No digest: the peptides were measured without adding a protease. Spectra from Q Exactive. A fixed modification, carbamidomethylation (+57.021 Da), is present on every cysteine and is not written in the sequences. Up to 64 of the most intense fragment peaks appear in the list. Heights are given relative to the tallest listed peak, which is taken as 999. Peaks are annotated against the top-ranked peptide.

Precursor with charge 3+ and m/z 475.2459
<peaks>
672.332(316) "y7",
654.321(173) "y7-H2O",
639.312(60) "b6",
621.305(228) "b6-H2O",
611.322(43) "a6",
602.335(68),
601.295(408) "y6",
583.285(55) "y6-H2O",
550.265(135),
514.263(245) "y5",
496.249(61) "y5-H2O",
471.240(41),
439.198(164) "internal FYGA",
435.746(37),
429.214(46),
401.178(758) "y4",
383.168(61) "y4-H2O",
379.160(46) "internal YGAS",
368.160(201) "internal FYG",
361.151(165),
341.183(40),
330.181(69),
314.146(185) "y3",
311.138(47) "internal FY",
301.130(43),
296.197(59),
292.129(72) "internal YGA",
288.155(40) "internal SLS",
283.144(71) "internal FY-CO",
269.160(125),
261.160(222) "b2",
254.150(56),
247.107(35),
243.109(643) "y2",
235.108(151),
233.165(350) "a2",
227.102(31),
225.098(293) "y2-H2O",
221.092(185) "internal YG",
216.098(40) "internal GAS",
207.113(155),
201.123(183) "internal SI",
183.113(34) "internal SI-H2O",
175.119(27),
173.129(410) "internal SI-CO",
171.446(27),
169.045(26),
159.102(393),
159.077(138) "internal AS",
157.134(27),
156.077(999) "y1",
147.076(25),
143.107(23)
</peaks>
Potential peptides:
* IFYGASIASLSASH: 0.99
Elemental formula: C65H98N16O20
Calculated monoisotopic mass: 1422.7143 Da
Precursor error: +1.1 ppm
Matched intensity: 79%
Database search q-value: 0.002
Precursor neutral mass: 1422.716 Da
Stretches of unproven order: I1-F2, Y3-S6